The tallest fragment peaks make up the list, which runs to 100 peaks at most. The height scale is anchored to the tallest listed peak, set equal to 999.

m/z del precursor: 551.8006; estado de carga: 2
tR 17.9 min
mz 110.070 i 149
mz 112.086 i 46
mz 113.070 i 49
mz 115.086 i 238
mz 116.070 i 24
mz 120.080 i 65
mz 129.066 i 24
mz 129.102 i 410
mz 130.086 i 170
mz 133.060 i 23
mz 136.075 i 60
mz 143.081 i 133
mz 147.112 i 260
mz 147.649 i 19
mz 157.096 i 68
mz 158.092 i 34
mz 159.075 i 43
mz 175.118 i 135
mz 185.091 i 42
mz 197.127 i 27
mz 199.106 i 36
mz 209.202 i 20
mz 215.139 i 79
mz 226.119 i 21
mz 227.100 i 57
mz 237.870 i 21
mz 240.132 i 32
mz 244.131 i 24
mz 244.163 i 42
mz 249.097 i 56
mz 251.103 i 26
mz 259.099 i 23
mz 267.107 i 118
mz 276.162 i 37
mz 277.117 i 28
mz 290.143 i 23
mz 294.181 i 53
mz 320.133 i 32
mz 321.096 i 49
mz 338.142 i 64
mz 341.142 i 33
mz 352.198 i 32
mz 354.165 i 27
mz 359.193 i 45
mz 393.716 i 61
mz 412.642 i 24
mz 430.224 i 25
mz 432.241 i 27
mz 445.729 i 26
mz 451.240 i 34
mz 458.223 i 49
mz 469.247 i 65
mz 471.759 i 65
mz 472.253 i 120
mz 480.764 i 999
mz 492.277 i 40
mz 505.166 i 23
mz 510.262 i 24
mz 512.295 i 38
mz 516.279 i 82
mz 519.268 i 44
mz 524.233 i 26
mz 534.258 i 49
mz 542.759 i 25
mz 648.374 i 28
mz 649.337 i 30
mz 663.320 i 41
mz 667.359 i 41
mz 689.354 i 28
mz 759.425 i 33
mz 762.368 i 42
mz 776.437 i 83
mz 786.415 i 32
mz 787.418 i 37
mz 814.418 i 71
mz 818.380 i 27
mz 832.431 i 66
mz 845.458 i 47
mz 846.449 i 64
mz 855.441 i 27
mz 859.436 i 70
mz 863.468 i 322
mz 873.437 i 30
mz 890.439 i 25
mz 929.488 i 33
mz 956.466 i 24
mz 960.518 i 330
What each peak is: 480.764 -> y8++, 129.102 -> y1-H2O+, 960.518 -> y8+, 863.468 -> y7+, 147.112 -> y1+, 115.086 -> a2+, 130.086 -> y1-NH3+, 143.081 -> b2+, 472.253 -> y8-NH3++, 776.437 -> y6+, 516.279 -> y9++, 157.096 -> internal-PS-CO, 469.247 -> internal-PSQR, 120.080 -> imm F, 471.759 -> y8-H2O++, 846.449 -> y7-NH3+, 294.181 -> y2+, 845.458 -> y7-H2O+, 112.086 -> imm R-NH3, 185.091 -> internal-PS, 492.277 -> y4+, 199.106 -> internal-PT, 240.132 -> b3+, 648.374 -> y5+, 432.241 -> y7++
Best hit: AAPSQRPTFK (almost certain, 99%)
PTMs: none
Monoisotopic mass: 1101.5931 Da
Precursor error: -5.8 ppm
Bond coverage: 8 of 9
Stretches of unproven order: P7-T8

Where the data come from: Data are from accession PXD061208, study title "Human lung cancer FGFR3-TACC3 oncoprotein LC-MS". The biological source of the sample is Homo sapiens. Conditions of this sample: strain: A549; material: cell lysate immunoprecipitate; extract: anti-FLAG immunoprecipitation. The enzyme used for digestion was trypsin. Acquisition details: instrument Orbitrap Exploris 480, fragmentation HCD.